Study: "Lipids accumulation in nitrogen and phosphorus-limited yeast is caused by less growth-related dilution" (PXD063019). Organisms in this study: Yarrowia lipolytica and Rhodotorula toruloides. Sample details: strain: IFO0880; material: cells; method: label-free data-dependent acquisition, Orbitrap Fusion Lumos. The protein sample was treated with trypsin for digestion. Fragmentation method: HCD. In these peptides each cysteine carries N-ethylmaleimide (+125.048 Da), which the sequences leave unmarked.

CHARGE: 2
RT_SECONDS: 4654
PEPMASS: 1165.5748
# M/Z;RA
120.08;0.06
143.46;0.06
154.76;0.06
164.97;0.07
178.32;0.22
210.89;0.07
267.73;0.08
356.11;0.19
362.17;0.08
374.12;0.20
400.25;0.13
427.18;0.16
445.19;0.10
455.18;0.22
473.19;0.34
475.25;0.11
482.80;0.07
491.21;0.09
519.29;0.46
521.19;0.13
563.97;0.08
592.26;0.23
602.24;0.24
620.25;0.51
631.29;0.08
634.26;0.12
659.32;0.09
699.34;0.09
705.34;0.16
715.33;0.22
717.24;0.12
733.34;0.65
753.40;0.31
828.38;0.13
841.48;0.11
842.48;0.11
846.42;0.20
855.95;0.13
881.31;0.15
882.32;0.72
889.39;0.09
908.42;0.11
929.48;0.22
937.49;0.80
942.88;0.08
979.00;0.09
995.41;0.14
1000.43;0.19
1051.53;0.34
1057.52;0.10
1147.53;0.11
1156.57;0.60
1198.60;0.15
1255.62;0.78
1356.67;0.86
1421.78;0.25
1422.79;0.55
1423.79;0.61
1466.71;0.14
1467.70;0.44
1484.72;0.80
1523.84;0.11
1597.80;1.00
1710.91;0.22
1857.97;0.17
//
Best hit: EEDVFIIQTGFNPSPHPFGAK
Confidence: 0.99
Modified residues: none; Monoisotopic mass: 2329.1379 Da; Precursor error: -1.2 ppm; Explained intensity: 67%; Backbone bonds with an ion: 12 of 20; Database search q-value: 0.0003; Measured neutral mass: 2329.135 Da; Residues the ladder does not order: E1-D3, P13-S14, P15-H16, P17-K21
Interpreted peaks:
519.29 → y5
753.40 → y7
937.49 → y9
1051.53 → y10
1198.60 → y11
1255.62 → y12
1356.67 → y13
1484.72 → y14
1597.80 → y15
855.95 → y16^2+
1857.97 → y17
929.48 → y17^2+
374.12 → b3
473.19 → b4
620.25 → b5
733.34 → b6
846.42 → b7
1466.71 → y14-H2O
1467.70 → y14-NH3
356.11 → b3-H2O
455.18 → b4-H2O
602.24 → b5-H2O
715.33 → b6-H2O
1057.52 → b9-H2O
445.19 → a4
592.26 → a5
705.34 → a6
1156.57 → p-H2O^2+
362.17 → DVF internal
475.25 → DVFI internal
491.21 → EDVF internal
120.08 → immonium F